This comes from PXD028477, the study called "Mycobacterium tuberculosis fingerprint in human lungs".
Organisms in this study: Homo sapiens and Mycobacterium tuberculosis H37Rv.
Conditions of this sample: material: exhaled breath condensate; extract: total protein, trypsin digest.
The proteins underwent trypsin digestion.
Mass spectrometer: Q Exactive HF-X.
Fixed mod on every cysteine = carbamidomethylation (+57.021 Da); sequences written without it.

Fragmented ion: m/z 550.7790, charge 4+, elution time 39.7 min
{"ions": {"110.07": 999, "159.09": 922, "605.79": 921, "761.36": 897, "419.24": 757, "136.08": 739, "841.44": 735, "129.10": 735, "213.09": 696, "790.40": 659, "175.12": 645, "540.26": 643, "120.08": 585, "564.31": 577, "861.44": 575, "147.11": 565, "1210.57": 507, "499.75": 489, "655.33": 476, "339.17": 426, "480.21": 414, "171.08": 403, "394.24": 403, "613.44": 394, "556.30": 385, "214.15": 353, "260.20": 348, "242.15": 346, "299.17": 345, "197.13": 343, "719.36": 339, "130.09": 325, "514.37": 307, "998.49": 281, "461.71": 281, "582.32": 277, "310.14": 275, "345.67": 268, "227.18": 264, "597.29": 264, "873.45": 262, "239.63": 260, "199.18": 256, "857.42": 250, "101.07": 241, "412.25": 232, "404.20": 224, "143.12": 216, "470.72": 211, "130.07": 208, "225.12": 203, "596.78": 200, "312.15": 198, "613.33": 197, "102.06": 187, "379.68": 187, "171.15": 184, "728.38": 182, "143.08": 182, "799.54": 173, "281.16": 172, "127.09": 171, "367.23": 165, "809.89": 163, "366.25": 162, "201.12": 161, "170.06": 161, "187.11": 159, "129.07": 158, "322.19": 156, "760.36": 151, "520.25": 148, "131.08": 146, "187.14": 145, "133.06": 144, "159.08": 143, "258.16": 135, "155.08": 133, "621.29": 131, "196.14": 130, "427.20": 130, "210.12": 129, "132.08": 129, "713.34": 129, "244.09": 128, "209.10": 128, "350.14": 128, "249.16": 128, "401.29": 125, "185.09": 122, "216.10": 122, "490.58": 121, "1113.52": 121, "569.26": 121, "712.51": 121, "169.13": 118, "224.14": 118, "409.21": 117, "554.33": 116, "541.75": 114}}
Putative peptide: QLGLP(ox)GPPDVPDHAAYHPFR, probability 75%
Precursor neutral mass: 2199.087 Da
Fragment assignments:
ion	m/z
a(1)	101.07
H immonium	110.07
F immonium	120.08
internal-GP-CO	127.09
Y immonium	136.08
internal-AA	143.08
internal-GP	155.08
internal-VP-CO	169.13
internal-P(ox)G	171.08
y(1)	175.12
internal-PD-CO	185.09
internal-VP	197.13
internal-HA	209.10
y(3)++	210.12
internal-PD	213.09
a(2)	214.15
b(2)-H2O	224.14
b(2)-NH3	225.12
b(2)	242.15
b(3)-H2O	281.16
b(3)	299.17
internal-PPD	310.14
internal-PDV	312.15
y(2)	322.19
internal-PDH	350.14
b(4)-H2O	394.24
y(10)+++	404.20
internal-PPDV	409.21
b(4)	412.25
y(3)	419.24
internal-P(ox)GPPD	480.21
y(8)++	499.75
y(14)+++	540.26
a(6)	554.33
y(4)	556.30
b(6)-H2O	564.31
b(6)	582.32
y(10)-H2O++	596.78
y(10)++	605.79
internal-PPDVPD	621.29
y(11)++	655.33
y(5)	719.36
y(13)++	761.36
y(6)	790.40
y(14)++	809.89
y(7)	861.44
b(9)-H2O	873.45
y(8)	998.49
y(9)	1113.52
y(10)	1210.57